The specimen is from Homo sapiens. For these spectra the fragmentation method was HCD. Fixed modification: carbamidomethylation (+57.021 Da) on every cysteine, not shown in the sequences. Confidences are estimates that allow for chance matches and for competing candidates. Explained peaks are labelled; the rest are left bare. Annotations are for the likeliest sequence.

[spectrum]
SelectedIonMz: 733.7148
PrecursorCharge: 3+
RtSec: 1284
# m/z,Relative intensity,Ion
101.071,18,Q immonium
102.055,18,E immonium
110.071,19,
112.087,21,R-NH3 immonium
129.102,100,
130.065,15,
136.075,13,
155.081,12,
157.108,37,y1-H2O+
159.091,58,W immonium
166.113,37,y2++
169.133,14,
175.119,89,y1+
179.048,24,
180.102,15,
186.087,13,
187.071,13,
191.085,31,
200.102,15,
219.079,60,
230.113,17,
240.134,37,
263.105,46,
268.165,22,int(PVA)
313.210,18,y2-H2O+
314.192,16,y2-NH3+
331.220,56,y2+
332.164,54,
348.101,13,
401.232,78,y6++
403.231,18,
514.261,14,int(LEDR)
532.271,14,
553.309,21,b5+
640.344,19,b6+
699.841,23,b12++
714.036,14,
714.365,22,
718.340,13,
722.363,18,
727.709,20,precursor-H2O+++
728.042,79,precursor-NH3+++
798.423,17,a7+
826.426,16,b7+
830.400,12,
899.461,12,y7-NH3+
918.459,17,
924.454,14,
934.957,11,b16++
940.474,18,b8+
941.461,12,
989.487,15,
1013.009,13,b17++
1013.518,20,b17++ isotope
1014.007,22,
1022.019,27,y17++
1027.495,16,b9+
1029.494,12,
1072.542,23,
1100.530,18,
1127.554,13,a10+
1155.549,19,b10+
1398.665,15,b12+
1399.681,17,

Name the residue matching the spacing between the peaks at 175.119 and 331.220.
The step is 156.101; arginine (R) has residue mass 156.101 and matches it.

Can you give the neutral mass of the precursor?
2198.123 Da, from (m/z − 1.00728) × 3.

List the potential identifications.
RPVAESWNSQKDILEDRR
Conf.: near certain, 99%

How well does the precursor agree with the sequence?
The error is +1.5 ppm, given a calculated m/z of 733.7137.

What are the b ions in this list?
b5, b6, b7, b8, b9, b10, b12, b16 and b17.